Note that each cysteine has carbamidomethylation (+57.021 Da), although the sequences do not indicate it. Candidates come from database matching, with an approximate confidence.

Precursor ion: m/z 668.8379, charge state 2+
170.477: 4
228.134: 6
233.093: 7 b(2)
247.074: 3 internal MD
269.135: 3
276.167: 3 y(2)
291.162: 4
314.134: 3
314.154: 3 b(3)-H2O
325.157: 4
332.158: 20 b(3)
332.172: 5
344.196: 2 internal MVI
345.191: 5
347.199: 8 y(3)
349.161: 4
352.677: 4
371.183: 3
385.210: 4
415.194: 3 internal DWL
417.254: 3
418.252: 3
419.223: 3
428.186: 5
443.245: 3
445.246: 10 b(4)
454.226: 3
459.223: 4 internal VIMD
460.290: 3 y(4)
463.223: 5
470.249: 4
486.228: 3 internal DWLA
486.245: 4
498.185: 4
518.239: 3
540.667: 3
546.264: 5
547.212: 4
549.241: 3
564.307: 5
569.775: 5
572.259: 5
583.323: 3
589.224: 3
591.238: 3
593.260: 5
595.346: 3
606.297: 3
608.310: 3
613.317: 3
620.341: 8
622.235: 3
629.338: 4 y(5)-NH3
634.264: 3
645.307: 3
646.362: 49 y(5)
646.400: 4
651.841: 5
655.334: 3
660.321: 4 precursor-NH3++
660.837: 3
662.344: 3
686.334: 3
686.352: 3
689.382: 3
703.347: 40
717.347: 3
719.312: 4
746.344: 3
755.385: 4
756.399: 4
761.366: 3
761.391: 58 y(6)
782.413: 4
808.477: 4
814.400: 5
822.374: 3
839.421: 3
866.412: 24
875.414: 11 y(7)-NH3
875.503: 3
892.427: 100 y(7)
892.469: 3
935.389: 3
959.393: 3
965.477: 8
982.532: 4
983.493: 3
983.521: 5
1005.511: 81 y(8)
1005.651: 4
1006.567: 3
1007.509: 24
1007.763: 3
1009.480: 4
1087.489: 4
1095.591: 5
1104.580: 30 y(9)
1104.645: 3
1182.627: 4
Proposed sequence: TMVIMDWLATR (confidence 99%)
Mods: none; Chemical formula: C59H97N15O16S2; Precursor error: -5.0 ppm; Matched intensity: 52%; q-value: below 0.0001; Measured neutral mass: 1335.661 Da; Order taken from the database: T1-M2, T10-R11

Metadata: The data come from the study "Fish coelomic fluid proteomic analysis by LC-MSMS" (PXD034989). Digestion: trypsin. Instrument used: timsTOF Pro.